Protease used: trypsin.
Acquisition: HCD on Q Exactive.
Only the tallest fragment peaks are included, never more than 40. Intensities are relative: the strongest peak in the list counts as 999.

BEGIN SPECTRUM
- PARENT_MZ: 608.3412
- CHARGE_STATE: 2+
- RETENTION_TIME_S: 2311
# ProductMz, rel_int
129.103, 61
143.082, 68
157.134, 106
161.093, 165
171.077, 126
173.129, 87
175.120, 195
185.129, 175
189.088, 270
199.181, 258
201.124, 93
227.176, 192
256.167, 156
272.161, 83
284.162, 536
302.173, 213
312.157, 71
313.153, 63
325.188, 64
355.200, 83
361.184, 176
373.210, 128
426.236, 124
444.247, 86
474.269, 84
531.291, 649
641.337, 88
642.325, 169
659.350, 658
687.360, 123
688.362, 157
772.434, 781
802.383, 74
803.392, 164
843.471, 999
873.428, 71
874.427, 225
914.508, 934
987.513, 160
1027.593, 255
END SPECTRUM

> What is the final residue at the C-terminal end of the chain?
Arginine, symbol R.

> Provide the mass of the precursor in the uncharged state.
Subtract 1.00728 from the m/z and multiply the result by 2: 1214.668 Da.

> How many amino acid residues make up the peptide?
12 residues long.

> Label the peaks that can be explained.
175.120 -> y1, 361.184 -> y3, 474.269 -> y4, 531.291 -> y5, 659.350 -> y6, 772.434 -> y7, 843.471 -> y8, 914.508 -> y9, 1027.593 -> y10, 189.088 -> b2, 302.173 -> b3, 373.210 -> b4, 444.247 -> b5, 641.337 -> y6-H2O, 642.325 -> y6-NH3, 171.077 -> b2-H2O, 284.162 -> b3-H2O, 355.200 -> b4-H2O, 426.236 -> b5-H2O, 161.093 -> a2, 143.082 -> AA internal, 157.134 -> LA-CO internal, 173.129 -> SL-CO internal, 185.129 -> LA internal, 201.124 -> SL internal, 256.167 -> LAA internal, 272.161 -> SLA internal

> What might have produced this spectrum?
* TSLAALQGLGER [near certain, 99%]

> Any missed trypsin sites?
Count: 0.